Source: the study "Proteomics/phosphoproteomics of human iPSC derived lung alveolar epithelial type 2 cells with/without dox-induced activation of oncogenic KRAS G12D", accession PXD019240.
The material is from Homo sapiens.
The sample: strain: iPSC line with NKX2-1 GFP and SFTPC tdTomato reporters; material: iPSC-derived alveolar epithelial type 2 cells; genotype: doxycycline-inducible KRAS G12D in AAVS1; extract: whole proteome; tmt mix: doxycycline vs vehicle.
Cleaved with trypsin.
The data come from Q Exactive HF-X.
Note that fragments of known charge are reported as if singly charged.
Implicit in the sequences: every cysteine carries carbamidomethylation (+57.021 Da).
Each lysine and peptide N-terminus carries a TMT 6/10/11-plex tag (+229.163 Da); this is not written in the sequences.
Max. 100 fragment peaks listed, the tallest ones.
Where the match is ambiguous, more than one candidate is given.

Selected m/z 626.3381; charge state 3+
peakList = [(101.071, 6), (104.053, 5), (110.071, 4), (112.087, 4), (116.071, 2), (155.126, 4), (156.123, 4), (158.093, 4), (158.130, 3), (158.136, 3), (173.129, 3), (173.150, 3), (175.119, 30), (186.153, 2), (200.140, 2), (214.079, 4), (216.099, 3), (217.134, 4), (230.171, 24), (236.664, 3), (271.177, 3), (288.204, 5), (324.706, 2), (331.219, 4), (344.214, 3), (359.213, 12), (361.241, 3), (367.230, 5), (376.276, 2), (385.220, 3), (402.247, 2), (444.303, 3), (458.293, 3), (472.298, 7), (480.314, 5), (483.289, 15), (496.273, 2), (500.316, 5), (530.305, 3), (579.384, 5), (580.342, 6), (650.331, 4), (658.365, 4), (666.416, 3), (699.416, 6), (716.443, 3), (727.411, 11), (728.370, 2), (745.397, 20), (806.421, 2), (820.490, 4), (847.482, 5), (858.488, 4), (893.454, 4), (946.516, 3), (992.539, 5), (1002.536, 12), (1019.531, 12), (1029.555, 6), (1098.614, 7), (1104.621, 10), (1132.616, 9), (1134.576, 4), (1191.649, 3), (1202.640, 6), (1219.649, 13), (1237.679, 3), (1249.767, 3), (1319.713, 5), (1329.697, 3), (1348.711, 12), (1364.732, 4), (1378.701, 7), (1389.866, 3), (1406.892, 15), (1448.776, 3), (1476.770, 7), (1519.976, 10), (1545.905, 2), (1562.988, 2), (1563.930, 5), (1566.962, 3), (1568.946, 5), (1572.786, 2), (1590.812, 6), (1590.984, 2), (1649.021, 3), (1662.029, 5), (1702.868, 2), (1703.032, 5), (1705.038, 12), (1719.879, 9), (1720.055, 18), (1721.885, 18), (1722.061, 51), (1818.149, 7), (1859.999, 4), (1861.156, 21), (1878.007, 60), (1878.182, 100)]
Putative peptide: NRPFMGSISQQNIR, probability 99%
Error: -0.8 ppm
Backbone bonds with an ion: 10 of 13
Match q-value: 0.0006
Source protein: PIH1 domain-containing protein 1 (PIH1D1, Q9NWS0)
Organism: Homo sapiens
Stretches of unproven order: P3-M5, G6-S7
Labelled peaks:
y1: 175.119
cleaved tag: 230.171
y6: 745.397
b2-NH3: 483.289
b9: 1219.649
y9: 1002.536
b7: 1019.531
b4-NH3: 727.411
a8: 1104.621
b8: 1132.616
immonium Q: 101.071
b3-NH3: 580.342
immonium M: 104.053
b2: 500.316
y2: 288.204
immonium R-NH3: 112.087
y1-NH3: 158.093
y5: 658.365
y7: 858.488
y3-NH3: 385.220
y4: 530.305
a9: 1191.649
b1: 344.214
y2-NH3: 271.177
b10-H2O: 1329.697
y6-NH3: 728.370
b12-NH3: 1572.786
y3: 402.247